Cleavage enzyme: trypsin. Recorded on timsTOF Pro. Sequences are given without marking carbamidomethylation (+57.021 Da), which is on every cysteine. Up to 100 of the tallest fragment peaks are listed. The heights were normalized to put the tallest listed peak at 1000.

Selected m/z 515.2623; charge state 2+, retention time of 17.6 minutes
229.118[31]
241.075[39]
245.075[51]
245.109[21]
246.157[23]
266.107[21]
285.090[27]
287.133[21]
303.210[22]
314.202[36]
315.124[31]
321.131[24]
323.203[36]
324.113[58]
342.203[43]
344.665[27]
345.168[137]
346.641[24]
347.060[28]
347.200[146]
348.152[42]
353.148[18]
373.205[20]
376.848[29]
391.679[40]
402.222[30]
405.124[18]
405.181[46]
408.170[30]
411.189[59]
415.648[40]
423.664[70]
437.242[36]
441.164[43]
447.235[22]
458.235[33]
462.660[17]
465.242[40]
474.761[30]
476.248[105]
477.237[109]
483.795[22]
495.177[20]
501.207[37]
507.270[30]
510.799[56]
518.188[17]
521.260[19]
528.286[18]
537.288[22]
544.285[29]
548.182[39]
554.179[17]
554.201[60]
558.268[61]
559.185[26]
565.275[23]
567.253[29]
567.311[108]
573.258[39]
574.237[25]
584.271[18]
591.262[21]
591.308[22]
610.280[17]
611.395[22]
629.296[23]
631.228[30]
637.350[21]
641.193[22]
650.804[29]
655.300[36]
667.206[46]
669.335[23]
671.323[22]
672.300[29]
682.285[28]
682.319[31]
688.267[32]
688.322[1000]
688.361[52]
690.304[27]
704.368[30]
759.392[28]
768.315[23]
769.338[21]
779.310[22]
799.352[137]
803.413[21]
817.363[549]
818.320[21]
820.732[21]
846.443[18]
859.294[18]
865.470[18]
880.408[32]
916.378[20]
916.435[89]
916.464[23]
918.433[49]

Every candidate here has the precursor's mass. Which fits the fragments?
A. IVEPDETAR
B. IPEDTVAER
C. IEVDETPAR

A: IVEPDETAR. Matches among the b and y ions: 9 for A, 1 for B and 5 for C.

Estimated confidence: secure
Assignments:
246.157,y2
347.200,y3
476.248,y4
591.262,y5
688.322,y6
344.665,y6++
817.363,y7
916.435,y8
342.203,b3
458.235,y4-H2O
573.258,y5-H2O
574.237,y5-NH3
287.133,y5-H2O++
799.352,y7-H2O
314.202,a3
229.118,internal VE
245.075,internal DE